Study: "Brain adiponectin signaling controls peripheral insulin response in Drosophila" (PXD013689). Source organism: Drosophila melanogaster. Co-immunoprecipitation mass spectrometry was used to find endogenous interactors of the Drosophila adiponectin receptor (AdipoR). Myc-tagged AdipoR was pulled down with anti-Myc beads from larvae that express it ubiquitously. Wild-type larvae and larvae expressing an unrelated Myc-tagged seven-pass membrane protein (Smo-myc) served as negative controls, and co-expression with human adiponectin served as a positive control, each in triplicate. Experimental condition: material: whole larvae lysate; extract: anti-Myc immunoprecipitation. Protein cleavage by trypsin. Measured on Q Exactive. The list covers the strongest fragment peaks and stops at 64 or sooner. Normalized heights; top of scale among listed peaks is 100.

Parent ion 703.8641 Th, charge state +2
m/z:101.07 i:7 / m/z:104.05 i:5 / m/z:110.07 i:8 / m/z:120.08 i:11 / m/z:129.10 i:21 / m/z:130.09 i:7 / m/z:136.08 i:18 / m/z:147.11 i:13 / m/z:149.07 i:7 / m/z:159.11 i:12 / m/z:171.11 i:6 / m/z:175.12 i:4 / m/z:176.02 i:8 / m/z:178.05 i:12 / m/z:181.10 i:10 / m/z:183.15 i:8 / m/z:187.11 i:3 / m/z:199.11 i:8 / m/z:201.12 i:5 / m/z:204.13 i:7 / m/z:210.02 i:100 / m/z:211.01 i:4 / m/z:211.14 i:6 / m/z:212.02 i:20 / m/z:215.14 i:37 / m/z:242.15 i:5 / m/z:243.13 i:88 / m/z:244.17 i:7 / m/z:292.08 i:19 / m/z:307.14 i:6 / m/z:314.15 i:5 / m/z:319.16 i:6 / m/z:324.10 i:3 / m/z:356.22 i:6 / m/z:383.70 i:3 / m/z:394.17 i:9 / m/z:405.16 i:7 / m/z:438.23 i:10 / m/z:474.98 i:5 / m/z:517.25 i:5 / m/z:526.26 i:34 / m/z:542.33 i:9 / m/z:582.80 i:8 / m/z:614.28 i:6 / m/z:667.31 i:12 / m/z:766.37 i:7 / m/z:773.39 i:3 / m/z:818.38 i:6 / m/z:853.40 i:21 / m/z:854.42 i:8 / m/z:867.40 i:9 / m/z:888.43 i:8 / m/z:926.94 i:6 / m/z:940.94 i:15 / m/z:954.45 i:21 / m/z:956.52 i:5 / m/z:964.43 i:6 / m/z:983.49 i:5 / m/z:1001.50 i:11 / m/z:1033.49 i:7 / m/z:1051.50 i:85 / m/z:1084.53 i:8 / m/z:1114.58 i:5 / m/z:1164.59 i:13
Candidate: IELPTSVNDFGSK - 0.99
Modified residues: none; Formula: C62H99N15O22; Precursor mass error: +3.4 ppm; Intensity explained: 55%; Bonds covered: 8 of 12; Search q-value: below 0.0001; Species: Drosophila melanogaster; Order taken from the database: I1-E2, N8-D9, F10-S12
Ions assigned: 147.11 [y1 +K] | 438.23 [y4 +FGS] | 667.31 [y6 +ND] | 766.37 [y7 +V] | 853.40 [y8 +S] | 954.45 [y9 +T] | 1051.50 [y10 +P] | 526.26 [y10++] | 1164.59 [y11 +L] | 582.80 [y11++] | 243.13 [b2 +IE] | 356.22 [b3 +L] | 129.10 [y1-H2O] | 130.09 [y1-NH3] | 1033.49 [y10-H2O] | 517.25 [y10-H2O++] | 215.14 [a2] | 159.11 [int(SV-CO)] | 171.11 [int(PT-CO)] | 181.10 [int(PT-H2O)] | 183.15 [int(LP-CO)] | 187.11 [int(SV)] | 199.11 [int(PT)] | 211.14 [int(LP)] | 614.28 [int(PTSVND)] | 120.08 [Imm-F]